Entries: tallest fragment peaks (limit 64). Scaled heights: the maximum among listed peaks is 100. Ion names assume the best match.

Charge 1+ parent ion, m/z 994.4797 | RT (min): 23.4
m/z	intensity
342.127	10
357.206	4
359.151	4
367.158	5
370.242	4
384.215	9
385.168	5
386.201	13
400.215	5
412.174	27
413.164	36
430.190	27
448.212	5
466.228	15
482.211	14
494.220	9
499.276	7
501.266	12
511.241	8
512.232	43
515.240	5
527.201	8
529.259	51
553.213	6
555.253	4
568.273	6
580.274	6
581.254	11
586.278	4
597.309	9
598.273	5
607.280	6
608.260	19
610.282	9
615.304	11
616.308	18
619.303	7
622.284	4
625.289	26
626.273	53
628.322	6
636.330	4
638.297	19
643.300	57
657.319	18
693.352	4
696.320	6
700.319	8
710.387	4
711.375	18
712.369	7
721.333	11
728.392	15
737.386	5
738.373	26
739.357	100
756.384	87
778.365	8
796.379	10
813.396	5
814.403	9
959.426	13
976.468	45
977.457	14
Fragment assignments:
mz,ion
739.357,b7-NH3
756.384,b7
643.300,b6
626.273,b6-NH3
529.259,b5
976.468,precursor-H2O
512.232,b5-NH3
413.164,b4-NH3
430.190,b4
412.174,b4-H2O
625.289,b6-H2O
738.373,b7-H2O
466.228,y4
728.392,a7
977.457,precursor-NH3
386.201,int TAVN
501.266,a5
615.304,a6
796.379,b8-NH3
384.215,int VNIG
511.241,b5-H2O
619.303,y6-NH3
813.396,b8
737.386,y7
448.212,y4-H2O
636.330,y6
359.151,b3
Sequence: QETAVNIGY (0.99)
Explained intensity: 70%
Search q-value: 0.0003
From protein: Phospholipid-transporting ATPase ID (ATP8B2, P98198)
Protein positions: 697-705

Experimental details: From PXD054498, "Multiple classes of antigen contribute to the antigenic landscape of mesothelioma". Species: Homo sapiens. Sample conditions: material: pleural effusion cells; clinical group: epithelioid malignant pleural mesothelioma; extract: HLA class I peptides (W6/32 immunoprecipitation). Enzyme: none (no digestion step). The instrument was Bruker Daltonics timsTOF series.